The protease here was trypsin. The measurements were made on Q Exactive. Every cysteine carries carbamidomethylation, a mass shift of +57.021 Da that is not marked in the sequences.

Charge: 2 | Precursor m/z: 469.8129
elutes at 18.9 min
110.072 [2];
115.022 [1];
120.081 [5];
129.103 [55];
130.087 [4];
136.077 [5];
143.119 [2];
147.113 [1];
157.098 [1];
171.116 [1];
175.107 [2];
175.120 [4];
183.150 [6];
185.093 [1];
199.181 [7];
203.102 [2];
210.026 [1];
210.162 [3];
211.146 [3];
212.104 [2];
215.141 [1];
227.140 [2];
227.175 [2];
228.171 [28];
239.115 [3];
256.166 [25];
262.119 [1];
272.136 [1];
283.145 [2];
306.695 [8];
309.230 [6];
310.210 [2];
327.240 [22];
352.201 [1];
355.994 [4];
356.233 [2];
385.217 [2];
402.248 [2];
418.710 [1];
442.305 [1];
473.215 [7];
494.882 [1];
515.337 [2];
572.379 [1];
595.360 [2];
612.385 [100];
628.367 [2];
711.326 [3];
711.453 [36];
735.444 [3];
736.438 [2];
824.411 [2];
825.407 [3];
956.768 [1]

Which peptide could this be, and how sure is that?
VKVPILNR
How sure: good, 95%
Other possibilities: -

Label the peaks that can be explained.
mz,ion
175.120,y1
199.181,IL-CO internal
210.162,b2-H2O
211.146,b2-NH3
227.175,IL internal
228.171,b2
272.136,y2-NH3
306.695,y5++
309.230,b3-H2O
310.210,b3-NH3
327.240,b3
356.233,y6++
385.217,y3-NH3
402.248,y3
515.337,y4
595.360,y5-NH3
612.385,y5
711.453,y6

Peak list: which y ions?
y1, y3, y4, y5 and y6.